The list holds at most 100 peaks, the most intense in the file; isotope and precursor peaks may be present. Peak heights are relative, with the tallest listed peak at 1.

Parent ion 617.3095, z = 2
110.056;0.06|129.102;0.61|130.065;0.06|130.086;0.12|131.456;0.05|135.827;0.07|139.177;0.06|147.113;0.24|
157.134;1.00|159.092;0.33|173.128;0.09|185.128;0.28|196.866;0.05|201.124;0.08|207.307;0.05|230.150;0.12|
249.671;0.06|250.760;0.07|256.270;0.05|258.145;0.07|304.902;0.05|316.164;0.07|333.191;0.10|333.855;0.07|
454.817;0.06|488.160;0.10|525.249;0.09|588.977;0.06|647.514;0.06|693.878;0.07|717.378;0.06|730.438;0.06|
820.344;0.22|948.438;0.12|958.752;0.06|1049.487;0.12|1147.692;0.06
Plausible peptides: {"AITKDENEWK": "confident, 99%"}
Modified residues: none
Molecular formula: C54H84N14O19
Theoretical neutral mass: 1232.6037 Da
Precursor mass error: +0.6 ppm
Explained intensity: 71%
Bond coverage: 5 of 9
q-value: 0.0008
Protein match: Protein CDV3 (Cdv3, Q4VAA2)
Assignments: 129.102 is y1-H2O, 130.086 is y1-NH3, 147.113 is y1, 157.134 is a2, 159.092 is imm. W, 185.128 is b2, 230.150 is internal TK, 316.164 is y2-NH3, 333.191 is y2, 488.160 is internal DENE, 525.249 is y8(2+), 820.344 is y6, 948.438 is y7, 1049.487 is y8

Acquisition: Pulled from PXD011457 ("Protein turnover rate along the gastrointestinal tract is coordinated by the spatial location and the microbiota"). The material is from Mus musculus. Sample details: fraction: SAX fraction pH 3. Proteins were digested with trypsin. The peptide ions were fragmented by HCD.